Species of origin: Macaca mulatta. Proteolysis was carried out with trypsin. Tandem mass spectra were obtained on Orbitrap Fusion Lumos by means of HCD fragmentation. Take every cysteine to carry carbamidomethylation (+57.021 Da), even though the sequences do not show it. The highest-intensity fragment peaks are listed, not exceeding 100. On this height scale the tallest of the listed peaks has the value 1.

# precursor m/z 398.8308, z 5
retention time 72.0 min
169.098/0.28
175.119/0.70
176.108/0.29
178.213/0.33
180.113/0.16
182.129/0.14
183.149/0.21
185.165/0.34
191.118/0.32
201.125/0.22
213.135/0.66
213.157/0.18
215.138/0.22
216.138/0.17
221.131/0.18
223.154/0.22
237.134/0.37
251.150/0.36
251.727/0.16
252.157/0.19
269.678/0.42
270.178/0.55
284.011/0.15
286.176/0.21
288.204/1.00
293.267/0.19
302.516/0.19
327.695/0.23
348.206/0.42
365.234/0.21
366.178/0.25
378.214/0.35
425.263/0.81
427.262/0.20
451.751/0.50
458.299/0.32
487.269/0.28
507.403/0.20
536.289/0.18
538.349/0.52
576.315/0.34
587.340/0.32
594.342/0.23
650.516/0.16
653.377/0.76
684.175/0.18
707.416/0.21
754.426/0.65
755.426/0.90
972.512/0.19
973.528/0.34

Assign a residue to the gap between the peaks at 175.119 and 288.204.
The gap is 113.085, which matches leucine or isoleucine (L/I), residue mass 113.084.

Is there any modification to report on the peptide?
No.

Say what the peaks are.
y1: 175.119
y3++: 213.135
y4++: 269.678
y2: 288.204
b3-NH3: 348.206
b3: 365.234
int. HLD: 366.178
y3: 425.263
y4: 538.349
b5-NH3: 576.315
y5: 653.377
y6: 754.426

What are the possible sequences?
{"KVHLDIKSPAFTDLHLR": "99%"}